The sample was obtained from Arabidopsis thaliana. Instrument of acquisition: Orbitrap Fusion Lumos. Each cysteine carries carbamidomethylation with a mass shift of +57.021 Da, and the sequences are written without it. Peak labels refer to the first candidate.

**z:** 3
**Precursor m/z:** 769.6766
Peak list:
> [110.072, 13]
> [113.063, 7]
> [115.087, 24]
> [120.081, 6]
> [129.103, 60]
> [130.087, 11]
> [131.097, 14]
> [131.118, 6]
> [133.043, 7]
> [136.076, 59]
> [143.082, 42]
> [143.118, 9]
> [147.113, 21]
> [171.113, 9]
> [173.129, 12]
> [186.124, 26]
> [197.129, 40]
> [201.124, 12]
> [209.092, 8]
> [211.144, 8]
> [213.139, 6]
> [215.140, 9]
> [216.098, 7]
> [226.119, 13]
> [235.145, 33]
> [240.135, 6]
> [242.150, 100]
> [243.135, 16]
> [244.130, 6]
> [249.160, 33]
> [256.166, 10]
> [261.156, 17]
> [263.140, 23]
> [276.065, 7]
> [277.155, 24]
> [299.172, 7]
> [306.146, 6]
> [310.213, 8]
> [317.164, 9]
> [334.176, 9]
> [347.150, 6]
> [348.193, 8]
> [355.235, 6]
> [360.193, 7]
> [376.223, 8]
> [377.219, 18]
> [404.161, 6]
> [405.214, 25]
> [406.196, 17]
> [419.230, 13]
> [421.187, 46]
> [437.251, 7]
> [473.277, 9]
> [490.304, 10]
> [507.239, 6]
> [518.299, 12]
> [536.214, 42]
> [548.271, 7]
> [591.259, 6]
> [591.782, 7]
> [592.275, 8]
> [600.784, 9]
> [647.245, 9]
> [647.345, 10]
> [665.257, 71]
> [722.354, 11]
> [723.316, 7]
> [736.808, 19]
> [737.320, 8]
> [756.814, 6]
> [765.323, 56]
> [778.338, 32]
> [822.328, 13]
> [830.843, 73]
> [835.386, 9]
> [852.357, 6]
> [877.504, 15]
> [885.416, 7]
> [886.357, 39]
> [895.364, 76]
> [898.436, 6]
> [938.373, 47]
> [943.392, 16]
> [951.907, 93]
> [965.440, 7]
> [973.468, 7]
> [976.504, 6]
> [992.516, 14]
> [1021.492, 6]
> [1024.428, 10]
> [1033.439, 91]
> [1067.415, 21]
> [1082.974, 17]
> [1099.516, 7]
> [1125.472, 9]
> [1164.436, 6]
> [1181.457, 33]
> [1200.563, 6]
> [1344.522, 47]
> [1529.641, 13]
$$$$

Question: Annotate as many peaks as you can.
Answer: y1 +K (147.113), y2 +N (261.156), y3 +C (421.187), y4 +D (536.214), y5 +E (665.257), y6 +I (778.338), y7 +C (938.373), y8 +E (1067.415), y9 +N (1181.457), y10 +Y (1344.522), y11^2 +K (736.808), y13^2 +MG (830.843), y14^2 +E (895.364), y15^2 +L (951.907), y16^2 +Y (1033.439), y17^2 +V (1082.974), b2 +AA (143.082), b3 +V (242.150), b4 +Y (405.214), b5 +L (518.299), b6 +E (647.345), y1-H2O (129.103), y1-NH3 (130.087), y2-NH3 (244.130), y3-NH3 (404.161), y5-H2O (647.245), y9-NH3 (1164.436), y13-NH3^2 (822.328), y14-H2O^2 (886.357), y15-NH3^2 (943.392), y16-H2O^2 (1024.428), a2 (115.087), a4 (377.219), a5 (490.304), int. AV-CO (143.118), int. AV (171.113), int. GK (186.124), int. LE-CO (215.140), int. VY-CO (235.145), int. LE (243.135), int. YL-CO (249.160), int. VY (263.140), int. DC (276.065), int. YL (277.155), int. MGK (317.164), int. AVY (334.176), int. VYL (376.223), int. YLE (406.196), imm. C(cam) (133.043), imm. Y (136.076), y11^2 M+1 (737.320)

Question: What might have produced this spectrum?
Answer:
  AAVYLEMGKYNECIEDCNK, 0.99

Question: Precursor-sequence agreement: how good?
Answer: By calculation the m/z is 769.6745, which means an error of +2.7 ppm.

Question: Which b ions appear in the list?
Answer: b2, b3, b4, b5 and b6.

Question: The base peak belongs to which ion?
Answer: Ion: b3. m/z: 242.150. Corresponds to the first 3 residues (AAV), charge 1+.

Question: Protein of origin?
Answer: Hsp70-Hsp90 organizing protein 1 (HOP1, Q9LNB6), residues 285 to 303.